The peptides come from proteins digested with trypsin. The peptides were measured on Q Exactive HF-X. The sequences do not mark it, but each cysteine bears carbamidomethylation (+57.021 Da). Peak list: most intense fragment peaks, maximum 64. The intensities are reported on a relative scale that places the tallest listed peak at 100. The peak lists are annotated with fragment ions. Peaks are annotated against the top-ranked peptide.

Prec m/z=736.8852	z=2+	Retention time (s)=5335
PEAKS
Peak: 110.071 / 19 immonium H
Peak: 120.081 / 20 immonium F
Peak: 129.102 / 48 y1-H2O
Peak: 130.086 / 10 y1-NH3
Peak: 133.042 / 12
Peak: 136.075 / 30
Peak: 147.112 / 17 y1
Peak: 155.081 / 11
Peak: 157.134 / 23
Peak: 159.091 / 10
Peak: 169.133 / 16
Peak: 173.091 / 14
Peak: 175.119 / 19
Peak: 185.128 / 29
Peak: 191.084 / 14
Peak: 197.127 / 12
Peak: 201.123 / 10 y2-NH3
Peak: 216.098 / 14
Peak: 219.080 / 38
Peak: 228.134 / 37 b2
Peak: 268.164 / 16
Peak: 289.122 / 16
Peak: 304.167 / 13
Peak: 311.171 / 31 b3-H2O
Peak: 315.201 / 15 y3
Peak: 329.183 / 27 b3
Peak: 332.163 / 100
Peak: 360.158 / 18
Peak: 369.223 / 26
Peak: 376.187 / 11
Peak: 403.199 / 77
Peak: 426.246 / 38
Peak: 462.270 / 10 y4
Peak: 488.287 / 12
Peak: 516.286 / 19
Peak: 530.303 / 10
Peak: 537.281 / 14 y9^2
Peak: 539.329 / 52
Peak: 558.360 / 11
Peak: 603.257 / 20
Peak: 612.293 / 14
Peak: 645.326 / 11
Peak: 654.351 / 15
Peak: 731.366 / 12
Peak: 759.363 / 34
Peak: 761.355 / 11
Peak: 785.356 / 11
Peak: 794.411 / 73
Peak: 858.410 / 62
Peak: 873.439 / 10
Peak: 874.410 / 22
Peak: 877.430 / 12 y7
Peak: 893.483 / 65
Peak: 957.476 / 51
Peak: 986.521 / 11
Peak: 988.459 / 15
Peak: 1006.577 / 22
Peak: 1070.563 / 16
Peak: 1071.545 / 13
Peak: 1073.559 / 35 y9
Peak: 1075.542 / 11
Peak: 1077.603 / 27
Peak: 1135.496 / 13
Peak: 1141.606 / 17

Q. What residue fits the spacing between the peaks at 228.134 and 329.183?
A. Taking the difference yields 101.049, in agreement with threonine (T), residue mass 101.048.

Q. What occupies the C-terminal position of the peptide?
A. K = lysine.

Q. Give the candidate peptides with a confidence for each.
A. INTAPVFMHFPAK (0.99)

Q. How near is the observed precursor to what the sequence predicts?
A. Error in ppm: -5.9 (calculated m/z 736.8896).

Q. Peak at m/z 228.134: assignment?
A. The signal at m/z 228.134 is annotated b2: the first 2 residues (IN), charge 1+.